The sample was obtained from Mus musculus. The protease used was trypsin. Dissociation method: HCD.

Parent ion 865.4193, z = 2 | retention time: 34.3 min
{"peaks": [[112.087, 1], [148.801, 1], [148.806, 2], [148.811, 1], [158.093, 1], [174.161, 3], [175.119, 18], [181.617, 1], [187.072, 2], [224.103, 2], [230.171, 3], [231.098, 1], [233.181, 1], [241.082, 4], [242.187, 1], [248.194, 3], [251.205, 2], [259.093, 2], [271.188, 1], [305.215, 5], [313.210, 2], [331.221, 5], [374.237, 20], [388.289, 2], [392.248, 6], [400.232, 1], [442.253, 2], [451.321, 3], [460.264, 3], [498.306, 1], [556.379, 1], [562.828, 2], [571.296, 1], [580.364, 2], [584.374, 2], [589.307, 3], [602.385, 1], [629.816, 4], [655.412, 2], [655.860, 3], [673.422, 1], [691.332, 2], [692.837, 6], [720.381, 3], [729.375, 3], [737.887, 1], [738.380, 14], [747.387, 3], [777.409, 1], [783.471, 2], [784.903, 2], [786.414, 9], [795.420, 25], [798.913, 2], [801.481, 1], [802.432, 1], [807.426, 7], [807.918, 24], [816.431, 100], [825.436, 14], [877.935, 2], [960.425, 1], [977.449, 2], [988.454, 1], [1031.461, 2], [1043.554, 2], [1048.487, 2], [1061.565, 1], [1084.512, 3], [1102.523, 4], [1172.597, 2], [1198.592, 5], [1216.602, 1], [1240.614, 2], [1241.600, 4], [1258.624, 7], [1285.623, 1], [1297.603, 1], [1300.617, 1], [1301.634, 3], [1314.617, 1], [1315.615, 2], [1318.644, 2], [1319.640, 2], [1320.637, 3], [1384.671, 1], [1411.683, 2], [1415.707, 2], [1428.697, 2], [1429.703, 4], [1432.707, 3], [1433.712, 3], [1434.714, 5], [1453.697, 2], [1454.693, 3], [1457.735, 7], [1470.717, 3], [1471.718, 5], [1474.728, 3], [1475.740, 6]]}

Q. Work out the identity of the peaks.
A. y1 +R at 175.12 | y2 +R at 331.22 | y3 +E at 460.26 | y4 +E at 589.31 | y7 +QME at 977.45 | y8 +A at 1048.49 | y10 +PL at 1258.62 | y10 2+ at 629.82 | y1-NH3 at 158.09 | y2-H2O at 313.21 | y3-H2O at 442.25 | y4-H2O at 571.30 | y7-NH3 at 960.43 | y8-NH3 at 1031.46 | y10-H2O at 1240.61 | y10-NH3 at 1241.60 | b3-H3PO4 at 584.37 | b4-H3PO4 at 655.41 | b5-H3PO4 at 783.47 | b7-H3PO4 at 1043.55 | b8-H3PO4 at 1172.60 | b9-H3PO4 at 1301.63 | b10-H3PO4 at 1457.74 | b10-H3PO4 2+ at 729.38 | parent-H3PO4 2+ at 816.43 | R-NH3 immonium at 112.09 | intact tag at 305.22

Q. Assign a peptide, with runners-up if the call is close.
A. {"(+304.21)-S(+79.97)PLAQMEEERR": 0.99}

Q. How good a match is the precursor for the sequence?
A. Theoretical m/z 865.4168; mass error +2.9 ppm.

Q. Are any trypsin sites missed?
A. 1: after R10.